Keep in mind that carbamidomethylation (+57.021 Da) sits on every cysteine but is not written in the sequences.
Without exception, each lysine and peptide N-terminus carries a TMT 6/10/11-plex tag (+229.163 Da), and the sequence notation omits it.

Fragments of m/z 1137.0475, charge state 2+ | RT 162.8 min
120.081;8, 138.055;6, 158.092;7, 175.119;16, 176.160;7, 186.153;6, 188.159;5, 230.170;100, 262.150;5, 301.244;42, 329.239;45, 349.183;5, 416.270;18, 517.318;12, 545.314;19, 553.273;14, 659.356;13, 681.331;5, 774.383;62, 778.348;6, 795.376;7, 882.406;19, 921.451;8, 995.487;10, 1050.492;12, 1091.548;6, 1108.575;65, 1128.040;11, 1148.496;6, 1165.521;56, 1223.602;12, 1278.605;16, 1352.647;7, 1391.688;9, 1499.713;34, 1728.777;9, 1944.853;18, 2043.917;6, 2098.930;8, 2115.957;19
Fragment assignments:
175.119  y1+ +R
262.150  y2+ +S
349.183  y3+ +S
553.273  y5+ +GF
681.331  y6+ +Q
795.376  y7+ +N
882.406  y8+ +S
995.487  y9+ +L
1108.575  y10+ +L
1223.602  y11+ +D
1352.647  y12+ +E
1499.713  y13+ +F
1728.777  y15+ +ND
1944.853  y17+ +SE
329.239  b1+ +V
416.270  b2+ +S
545.314  b3+ +E
659.356  b4+ +N
774.383  b5+ +D
921.451  b6+ +F
1050.492  b7+ +E
1165.521  b8+ +D
1278.605  b9+ +L
1391.688  b10+ +L
158.092  y1-NH3+
778.348  y7-NH3+
1091.548  y10-NH3+
1148.496  b8-NH3+
301.244  a1+
517.318  a3+
1128.040  parent-H2O++
120.081  immonium F
230.170  tag ion
Potential peptides:
#1 VSENDFEDLLSNQGFSSR [0.99]
Theoretical neutral mass: 2272.0811 Da
Mass error: -0.3 ppm
Explained intensity: 92%
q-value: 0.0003
Organism: Homo sapiens
Neutral mass: 2272.080 Da

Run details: Sample source (organism): Homo sapiens. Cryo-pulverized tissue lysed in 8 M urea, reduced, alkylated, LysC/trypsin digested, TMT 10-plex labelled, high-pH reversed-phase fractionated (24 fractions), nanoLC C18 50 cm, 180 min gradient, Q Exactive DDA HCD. Experimental condition: material: lung tissue; clinical group: never-smoker lung adenocarcinoma without EGFR or ALK alteration; extract: tryptic peptides, high-pH reversed-phase fraction, global proteome; fraction: 6. The peptides come from proteins digested with trypsin. The fragmentation method was HCD, and the measurements were made on Q Exactive.